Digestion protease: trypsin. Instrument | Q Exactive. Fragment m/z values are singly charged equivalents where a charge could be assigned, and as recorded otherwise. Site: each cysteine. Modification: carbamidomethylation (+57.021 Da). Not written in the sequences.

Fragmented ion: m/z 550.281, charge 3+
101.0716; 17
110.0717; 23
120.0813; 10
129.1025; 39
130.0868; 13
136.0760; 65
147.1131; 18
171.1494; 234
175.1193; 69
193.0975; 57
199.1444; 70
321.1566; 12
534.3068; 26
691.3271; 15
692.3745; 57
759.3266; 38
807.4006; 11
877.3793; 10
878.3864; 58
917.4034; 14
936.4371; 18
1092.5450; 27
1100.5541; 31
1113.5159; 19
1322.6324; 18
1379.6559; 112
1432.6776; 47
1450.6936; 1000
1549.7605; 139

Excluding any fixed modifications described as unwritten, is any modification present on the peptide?
No, there is none to report.

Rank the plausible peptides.
#1 VVAGTEREDASPVYR [99%]

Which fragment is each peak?
- imm(Y), 136.08
- a2, 171.15
- y1, 175.12
- b2, 199.14
- y2-NH3, 321.16
- y4, 534.31
- y6, 692.37
- y7, 807.40
- y8, 936.44
- y9, 1092.55
- y11, 1322.63
- y12, 1379.66
- y13-H2O, 1432.68
- y13, 1450.69
- y14, 1549.76

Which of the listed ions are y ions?
y1, y4, y6, y7, y8, y9, y11, y12, y13 and y14.

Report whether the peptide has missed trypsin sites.
Count: 1. Location: after R7.

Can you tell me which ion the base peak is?
For m/z 1450.6936, the assignment is y13: the last 13 residues (AGTEREDASPVYR), charge 1+.

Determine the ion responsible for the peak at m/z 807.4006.
m/z 807.4006 represents y7, namely the last 7 residues (DASPVYR), charge 1+.